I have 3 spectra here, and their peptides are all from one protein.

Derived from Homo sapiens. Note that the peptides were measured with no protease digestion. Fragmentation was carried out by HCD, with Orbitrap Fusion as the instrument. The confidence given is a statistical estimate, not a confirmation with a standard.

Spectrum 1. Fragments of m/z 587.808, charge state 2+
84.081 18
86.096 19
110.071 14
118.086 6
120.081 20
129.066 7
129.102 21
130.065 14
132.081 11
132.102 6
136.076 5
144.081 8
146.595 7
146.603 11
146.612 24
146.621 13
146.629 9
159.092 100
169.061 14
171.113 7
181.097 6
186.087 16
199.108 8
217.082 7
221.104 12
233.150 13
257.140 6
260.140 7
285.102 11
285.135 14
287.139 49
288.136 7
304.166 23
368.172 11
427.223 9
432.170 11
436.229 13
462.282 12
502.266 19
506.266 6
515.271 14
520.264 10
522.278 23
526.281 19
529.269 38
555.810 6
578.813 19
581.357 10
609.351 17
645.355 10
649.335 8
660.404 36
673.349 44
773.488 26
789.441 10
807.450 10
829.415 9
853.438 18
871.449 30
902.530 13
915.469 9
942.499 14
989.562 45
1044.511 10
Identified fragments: 118.086 y1; 304.166 y2; 502.266 y4; 649.335 y5; 526.281 b4; 673.349 b5; 871.449 b7; 436.229 b7^2; 529.269 b8^2; 462.282 b4-64; 609.351 b5-64; 807.450 b7-64; 853.438 b7-18; 427.223 b7-18^2; 520.264 b8-18^2; 645.355 a5; 555.810 precursor-64^2; 432.170 internal M(ox)HF; 84.081 imm K-17; 86.096 imm L/I; 110.071 imm H; 120.081 imm F; 159.092 imm W
Match: KIM(ox)HFPTWV
Match confidence: 0.99
Probable second peptide in the scan: GQSELASRLTL, 2+, precursor 587.83. Ions: 132.102 y1; 186.087 b2; 233.150 y2; 660.404 y6; 773.488 y7; 829.415 b8; 902.530 y8; 942.499 b9; 989.562 y9

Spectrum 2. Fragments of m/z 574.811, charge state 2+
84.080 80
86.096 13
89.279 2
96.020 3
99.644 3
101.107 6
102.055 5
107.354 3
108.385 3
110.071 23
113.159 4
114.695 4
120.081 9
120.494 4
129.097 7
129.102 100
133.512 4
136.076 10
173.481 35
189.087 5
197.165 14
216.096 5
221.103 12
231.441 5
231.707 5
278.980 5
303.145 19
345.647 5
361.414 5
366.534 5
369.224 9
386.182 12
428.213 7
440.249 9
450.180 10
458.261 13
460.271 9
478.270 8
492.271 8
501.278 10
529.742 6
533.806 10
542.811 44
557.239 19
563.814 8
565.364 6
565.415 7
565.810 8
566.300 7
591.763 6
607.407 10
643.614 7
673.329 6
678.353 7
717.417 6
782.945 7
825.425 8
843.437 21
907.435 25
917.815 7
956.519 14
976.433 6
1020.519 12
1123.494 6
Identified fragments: 303.145 y2; 450.180 y3; 907.435 y7; 1020.519 y8; 458.261 b4; 492.271 b8^2; 386.182 y3-64; 843.437 y7-64; 956.519 y8-64; 440.249 b4-18; 101.107 a1; 542.811 precursor-64^2; 565.810 precursor-18^2; 566.300 precursor-17^2; 84.080 imm K-17; 86.096 imm L/I; 102.055 imm E; 110.071 imm H; 120.081 imm F
Match: KLSEKIM(ox)HF
Match confidence: 0.99

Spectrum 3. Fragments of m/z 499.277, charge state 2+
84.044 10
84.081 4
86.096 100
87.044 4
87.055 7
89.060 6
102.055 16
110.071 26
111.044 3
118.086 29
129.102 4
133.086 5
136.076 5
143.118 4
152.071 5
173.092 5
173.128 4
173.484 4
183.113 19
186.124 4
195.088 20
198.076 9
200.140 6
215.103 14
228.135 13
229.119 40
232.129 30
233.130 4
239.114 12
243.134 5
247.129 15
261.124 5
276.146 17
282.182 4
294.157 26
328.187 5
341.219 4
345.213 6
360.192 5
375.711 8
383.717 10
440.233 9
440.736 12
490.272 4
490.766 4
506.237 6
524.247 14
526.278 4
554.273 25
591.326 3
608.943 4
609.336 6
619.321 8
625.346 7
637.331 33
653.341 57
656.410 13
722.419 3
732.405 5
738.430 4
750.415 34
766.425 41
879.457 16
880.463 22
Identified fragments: 118.086 y1; 232.129 y2; 345.213 y3; 195.088 b2; 294.157 b3; 554.273 b5; 653.341 b6; 766.425 b7; 383.717 b7^2; 880.463 b8; 440.736 b8^2; 215.103 y2-17; 328.187 y3-17; 276.146 b3-18; 526.278 a5; 625.346 a6; 738.430 a7; 490.272 precursor-18^2; 490.766 precursor-17^2; 200.140 internal IN-28; 228.135 internal IN; 233.130 internal PY-28; 261.124 internal PY; 360.192 internal VPY; 86.096 imm L/I; 87.055 imm N; 110.071 imm H; 136.076 imm Y
Match: HGVPYVINV
Match confidence: 0.99

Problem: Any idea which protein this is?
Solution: ATP-dependent RNA helicase DDX1 (DDX1, Q92499).

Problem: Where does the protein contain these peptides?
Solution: KLSEKIMHF (417-425), KIMHFPTWV (421-429), HGVPYVINV (582-590).

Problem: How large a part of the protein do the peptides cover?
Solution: 3% of the protein: 22 of 740 residues.